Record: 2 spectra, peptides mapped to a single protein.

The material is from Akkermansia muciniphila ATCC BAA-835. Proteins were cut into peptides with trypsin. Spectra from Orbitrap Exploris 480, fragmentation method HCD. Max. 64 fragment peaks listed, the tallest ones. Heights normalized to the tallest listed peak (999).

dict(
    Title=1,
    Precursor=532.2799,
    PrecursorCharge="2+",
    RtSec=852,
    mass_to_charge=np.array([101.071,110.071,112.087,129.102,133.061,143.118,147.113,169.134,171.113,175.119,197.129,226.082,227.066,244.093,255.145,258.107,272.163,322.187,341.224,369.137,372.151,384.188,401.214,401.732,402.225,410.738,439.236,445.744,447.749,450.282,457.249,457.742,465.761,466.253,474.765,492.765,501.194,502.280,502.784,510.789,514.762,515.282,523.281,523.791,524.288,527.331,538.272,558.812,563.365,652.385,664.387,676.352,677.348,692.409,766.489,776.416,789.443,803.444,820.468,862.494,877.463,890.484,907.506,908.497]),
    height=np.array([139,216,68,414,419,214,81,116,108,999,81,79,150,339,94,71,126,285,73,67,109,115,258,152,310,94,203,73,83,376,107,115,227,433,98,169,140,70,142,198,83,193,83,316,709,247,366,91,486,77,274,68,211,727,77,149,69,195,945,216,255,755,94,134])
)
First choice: DQQEIKFR, probability 99%
Peaks accounted for: imm(Q) 101.071, imm(R-NH3) 112.087, y1 175.119, b2-H2O 226.082, b2-NH3 227.066, b2 244.093, internal QE 258.107, y2 322.187, b3 372.151, y6-H2O++ 401.732, y6-NH3++ 402.225, y6++ 410.738, y3 450.282, y7-H2O++ 465.761, y7-NH3++ 466.253, y7++ 474.765, b4 501.194, y4 563.365, y5 692.409, y6-NH3 803.444, y6 820.468

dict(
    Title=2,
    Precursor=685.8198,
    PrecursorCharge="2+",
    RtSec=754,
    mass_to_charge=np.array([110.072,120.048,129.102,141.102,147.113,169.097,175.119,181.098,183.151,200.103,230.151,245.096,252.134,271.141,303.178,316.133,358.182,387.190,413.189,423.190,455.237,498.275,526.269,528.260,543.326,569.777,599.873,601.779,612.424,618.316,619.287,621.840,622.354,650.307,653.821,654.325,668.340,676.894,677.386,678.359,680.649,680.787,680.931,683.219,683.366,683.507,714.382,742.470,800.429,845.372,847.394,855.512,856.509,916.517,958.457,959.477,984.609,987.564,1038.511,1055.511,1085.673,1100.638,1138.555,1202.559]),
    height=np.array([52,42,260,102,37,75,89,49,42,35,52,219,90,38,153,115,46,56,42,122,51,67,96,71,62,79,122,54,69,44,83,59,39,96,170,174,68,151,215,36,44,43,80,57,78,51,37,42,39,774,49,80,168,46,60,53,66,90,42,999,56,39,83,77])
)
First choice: APM[+15.9949]PLPESNDGAR, probability 99%
Peaks accounted for: a2 141.102, b2 169.097, y1 175.119, internal PM[+15.9949] 245.096, b3-CH4SO 252.134, y3 303.178, b3 316.133, internal M[+15.9949]PL 358.182, b4 413.189, y8++ 423.190, a5 498.275, b5 526.269, y10++ 528.260, y11-CH4SO++ 569.777, y11++ 601.779, y6 619.287, y12++ 650.307, parent-CH4SO++ 653.821, parent-CH4SO++ isotope 654.325, y8 845.372, y9 958.457, y10 1055.511, y11-CH4SO 1138.555, y11 1202.559

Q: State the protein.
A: Beta-galactosidase (Amuc_1686, B2UM60).

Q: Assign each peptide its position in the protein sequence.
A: APMPLPESNDGAR (19-31), DQQEIKFR (645-652).

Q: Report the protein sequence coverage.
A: In residues: 21 of 780, or 3%.